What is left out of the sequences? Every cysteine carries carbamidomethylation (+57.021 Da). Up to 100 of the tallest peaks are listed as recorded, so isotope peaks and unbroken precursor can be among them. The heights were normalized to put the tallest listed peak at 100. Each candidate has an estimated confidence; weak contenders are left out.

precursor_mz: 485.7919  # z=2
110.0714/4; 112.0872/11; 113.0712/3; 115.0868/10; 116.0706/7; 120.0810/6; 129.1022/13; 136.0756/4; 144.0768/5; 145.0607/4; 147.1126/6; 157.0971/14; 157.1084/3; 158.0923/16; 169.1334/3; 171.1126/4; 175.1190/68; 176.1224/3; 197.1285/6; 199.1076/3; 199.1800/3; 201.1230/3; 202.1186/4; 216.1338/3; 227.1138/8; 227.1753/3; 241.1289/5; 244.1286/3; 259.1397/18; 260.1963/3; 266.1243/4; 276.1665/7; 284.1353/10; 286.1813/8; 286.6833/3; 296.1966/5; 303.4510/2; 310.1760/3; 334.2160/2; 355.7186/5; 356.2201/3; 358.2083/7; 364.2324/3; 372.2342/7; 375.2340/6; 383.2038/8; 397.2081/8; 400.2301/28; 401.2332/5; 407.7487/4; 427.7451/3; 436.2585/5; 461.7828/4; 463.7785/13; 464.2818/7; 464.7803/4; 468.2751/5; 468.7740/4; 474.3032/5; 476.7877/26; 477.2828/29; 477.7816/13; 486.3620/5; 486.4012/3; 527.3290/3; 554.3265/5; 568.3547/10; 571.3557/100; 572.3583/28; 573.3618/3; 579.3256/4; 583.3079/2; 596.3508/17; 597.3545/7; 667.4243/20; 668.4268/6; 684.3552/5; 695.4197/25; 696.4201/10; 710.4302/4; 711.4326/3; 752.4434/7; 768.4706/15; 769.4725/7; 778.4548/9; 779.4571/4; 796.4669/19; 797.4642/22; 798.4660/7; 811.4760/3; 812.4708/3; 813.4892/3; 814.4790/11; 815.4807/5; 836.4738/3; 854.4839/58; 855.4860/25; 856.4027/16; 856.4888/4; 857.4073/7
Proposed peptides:
- VGSRPVVTR | very strong, 99%
Modified residues: none
Elemental formula: C41H75N15O12
Mass error: -2.8 ppm
Matched intensity: 78%
Backbone bonds with an ion: 8 of 8
Taxon: Homo sapiens
Stretches of unproven order: none
Peak labels: 175.1190 -> y1; 276.1665 -> y2; 375.2340 -> y3; 474.3032 -> y4; 571.3557 -> y5; 286.1813 -> y5^2+; 364.2324 -> y6^2+; 407.7487 -> y7^2+; 436.2585 -> y8^2+; 157.0971 -> b2; 244.1286 -> b3; 400.2301 -> b4; 596.3508 -> b6; 695.4197 -> b7; 796.4669 -> b8; 157.1084 -> y1-H2O; 158.0923 -> y1-NH3; 259.1397 -> y2-NH3; 358.2083 -> y3-NH3; 554.3265 -> y5-NH3; 710.4302 -> y6-NH3; 355.7186 -> y6-NH3^2+; 797.4642 -> y7-NH3; 854.4839 -> y8-NH3; 427.7451 -> y8-NH3^2+; 383.2038 -> b4-NH3; 579.3256 -> b6-NH3; 778.4548 -> b8-H2O; 129.1022 -> a2; 216.1338 -> a3; 372.2342 -> a4; 568.3547 -> a6; 667.4243 -> a7; 768.4706 -> a8; 476.7877 -> precursor-H2O^2+; 477.2828 -> precursor-NH3^2+; 145.0607 -> internal GS; 169.1334 -> internal PV-CO; 197.1285 -> internal PV; 201.1230 -> internal VT; 296.1966 -> internal PVV; 112.0872 -> R-NH3 immonium; 176.1224 -> y1 iso1; 286.6833 -> y5^2+ iso1; 356.2201 -> y6-NH3^2+ iso1; 401.2332 -> b4 iso1; 477.7816 -> precursor-NH3^2+ iso1; 572.3583 -> y5 iso1; 573.3618 -> y5 iso2; 597.3545 -> b6 iso1; 668.4268 -> a7 iso1; 696.4201 -> b7 iso1; 711.4326 -> y6-NH3 iso1; 769.4725 -> a8 iso1; 779.4571 -> b8-H2O iso1; 798.4660 -> y7-NH3 iso1; 855.4860 -> y8-NH3 iso1; 856.4888 -> y8-NH3 iso2

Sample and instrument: Sample from Homo sapiens. The digesting enzyme was trypsin. The instrument was Q Exactive HF.